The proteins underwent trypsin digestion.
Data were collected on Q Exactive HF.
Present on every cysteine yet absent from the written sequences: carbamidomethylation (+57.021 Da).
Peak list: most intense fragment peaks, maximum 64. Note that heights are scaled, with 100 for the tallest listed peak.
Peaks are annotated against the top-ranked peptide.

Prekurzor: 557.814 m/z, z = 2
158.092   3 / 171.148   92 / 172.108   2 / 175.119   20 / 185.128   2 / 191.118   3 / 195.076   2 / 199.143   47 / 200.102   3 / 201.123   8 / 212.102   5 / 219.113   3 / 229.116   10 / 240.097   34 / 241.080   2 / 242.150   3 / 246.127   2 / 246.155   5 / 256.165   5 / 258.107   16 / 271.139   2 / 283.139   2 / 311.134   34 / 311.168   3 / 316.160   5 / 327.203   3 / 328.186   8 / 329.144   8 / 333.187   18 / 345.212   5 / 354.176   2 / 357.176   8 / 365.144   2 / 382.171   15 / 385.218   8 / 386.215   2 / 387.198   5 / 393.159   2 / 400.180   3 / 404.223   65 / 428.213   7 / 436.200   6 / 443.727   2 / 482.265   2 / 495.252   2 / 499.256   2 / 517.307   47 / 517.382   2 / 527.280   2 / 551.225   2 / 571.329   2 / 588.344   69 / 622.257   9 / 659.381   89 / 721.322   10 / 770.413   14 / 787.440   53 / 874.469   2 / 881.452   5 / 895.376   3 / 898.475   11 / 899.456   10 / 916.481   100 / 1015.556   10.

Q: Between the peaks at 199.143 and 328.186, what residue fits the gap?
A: It works out to 129.043, which fits glutamate (E) (residue mass 129.043).

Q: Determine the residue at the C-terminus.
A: Arginine (R)

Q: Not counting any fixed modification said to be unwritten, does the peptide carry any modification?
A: None.

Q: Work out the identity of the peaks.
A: [(175.119, "y1"), (246.155, "y2"), (333.187, "y3"), (404.223, "y4"), (517.307, "y5"), (588.344, "y6"), (659.381, "y7"), (787.440, "y8"), (916.481, "y9"), (1015.556, "y10"), (199.143, "b2"), (328.186, "b3"), (527.280, "b5"), (158.092, "y1-NH3"), (316.160, "y3-NH3"), (386.215, "y4-H2O"), (387.198, "y4-NH3"), (770.413, "y8-NH3"), (385.218, "y8-H2O++"), (898.475, "y9-H2O"), (899.456, "y9-NH3"), (171.148, "a2"), (172.108, "int. QA-CO"), (185.128, "int. AI"), (200.102, "int. QA"), (201.123, "int. VE-CO"), (229.116, "int. VE"), (240.097, "int. EQ-H2O"), (256.165, "int. AAI"), (258.107, "int. EQ"), (271.139, "int. QAA"), (311.134, "int. EQA-H2O"), (327.203, "int. AAIA"), (329.144, "int. EQA"), (357.176, "int. VEQ"), (400.180, "int. EQAA"), (428.213, "int. VEQA")]

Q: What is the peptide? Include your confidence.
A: VVEQAAIASAR
Est. probability: 0.99

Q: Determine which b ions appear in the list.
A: b2, b3 and b5.

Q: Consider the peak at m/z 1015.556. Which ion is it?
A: The peak at m/z 1015.556 comes from y10, that is, the last 10 residues (VEQAAIASAR), charge 1+.

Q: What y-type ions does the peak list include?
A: y1, y2, y3, y4, y5, y6, y7, y8, y9 and y10.

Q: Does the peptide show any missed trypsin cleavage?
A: The peptide contains none.